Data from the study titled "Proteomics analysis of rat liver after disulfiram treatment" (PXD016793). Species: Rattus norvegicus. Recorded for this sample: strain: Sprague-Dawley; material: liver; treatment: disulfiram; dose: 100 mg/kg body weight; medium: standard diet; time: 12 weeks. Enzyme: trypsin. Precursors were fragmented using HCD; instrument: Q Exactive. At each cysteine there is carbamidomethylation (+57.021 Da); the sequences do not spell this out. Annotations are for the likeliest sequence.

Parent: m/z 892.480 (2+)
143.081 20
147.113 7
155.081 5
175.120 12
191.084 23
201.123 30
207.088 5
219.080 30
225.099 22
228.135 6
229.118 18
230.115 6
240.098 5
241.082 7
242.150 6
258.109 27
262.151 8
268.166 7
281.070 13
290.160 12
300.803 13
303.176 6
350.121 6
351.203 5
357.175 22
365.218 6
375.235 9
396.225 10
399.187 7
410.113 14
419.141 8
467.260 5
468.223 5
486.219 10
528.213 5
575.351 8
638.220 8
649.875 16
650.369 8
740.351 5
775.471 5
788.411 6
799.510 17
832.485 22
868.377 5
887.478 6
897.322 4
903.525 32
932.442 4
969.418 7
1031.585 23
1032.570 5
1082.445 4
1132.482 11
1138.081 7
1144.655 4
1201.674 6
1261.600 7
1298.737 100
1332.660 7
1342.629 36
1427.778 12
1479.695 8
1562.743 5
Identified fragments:
175.120: y1
262.151: y2
375.235: y3
575.351: y5
775.471: y7
832.485: y8
903.525: y9
1031.585: y10
1144.655: y11
1201.674: y12
1298.737: y13
649.875: y13(2+)
1427.778: y14
229.118: b2
357.175: b3
486.219: b4
201.123: a2
155.081: int PG
230.115: int AGT
240.098: int QE-H2O
242.150: int IQ
258.109: int QE
268.166: int PGL
396.225: int PGLQ
467.260: int PGLQA
Peptide: DIQEPGLQAGTVTVISR - 0.99
Modified residues: none; Calculated monoisotopic mass: 1782.9476 Da; Intensity explained: 52%; Backbone bonds with an ion: 13 of 16; Protein match: Nectin cell adhesion molecule 2 (Nectin2, Q5FVC5); Residues: 197-213; Neutral mass: 1782.945 Da